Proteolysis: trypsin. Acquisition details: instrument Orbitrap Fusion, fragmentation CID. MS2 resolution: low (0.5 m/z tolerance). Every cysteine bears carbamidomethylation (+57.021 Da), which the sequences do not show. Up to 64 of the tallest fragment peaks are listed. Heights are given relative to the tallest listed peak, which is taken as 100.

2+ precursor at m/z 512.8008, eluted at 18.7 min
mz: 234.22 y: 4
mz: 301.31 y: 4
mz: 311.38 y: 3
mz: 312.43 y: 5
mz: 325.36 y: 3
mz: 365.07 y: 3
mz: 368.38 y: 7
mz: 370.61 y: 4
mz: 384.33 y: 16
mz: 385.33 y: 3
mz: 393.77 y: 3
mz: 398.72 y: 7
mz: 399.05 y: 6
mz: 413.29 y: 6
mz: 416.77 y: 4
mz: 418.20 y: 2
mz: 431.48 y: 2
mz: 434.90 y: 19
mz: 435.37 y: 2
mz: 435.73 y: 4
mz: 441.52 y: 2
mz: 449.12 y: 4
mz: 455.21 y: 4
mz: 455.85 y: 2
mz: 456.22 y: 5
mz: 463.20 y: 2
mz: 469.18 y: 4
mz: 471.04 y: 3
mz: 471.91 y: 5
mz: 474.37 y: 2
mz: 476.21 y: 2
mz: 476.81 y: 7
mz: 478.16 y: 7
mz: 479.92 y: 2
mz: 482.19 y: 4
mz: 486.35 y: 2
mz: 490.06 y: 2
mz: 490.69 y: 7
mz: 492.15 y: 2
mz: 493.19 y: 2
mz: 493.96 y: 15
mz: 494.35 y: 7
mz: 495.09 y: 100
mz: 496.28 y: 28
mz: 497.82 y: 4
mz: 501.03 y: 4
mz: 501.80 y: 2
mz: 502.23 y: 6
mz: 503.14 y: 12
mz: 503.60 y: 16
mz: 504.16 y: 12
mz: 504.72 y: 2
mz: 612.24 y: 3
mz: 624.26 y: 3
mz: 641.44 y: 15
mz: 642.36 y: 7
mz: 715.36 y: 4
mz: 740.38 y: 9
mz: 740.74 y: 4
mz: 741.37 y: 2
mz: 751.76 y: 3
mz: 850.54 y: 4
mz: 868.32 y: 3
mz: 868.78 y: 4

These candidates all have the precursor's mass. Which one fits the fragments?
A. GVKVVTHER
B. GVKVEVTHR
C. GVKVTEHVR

(B)
For the b and y ions, the match counts are 8 for A, 10 for B and 8 for C.

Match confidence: 0.99
What each peak is:
- 434.90: y7++
- 384.33: b4
- 641.44: y5
- 504.16: prec-H2O++
- 740.38: y6
- 642.36: y5 isotope
- 494.35: y4-H2O
- 413.29: y3
- 385.33: b4 isotope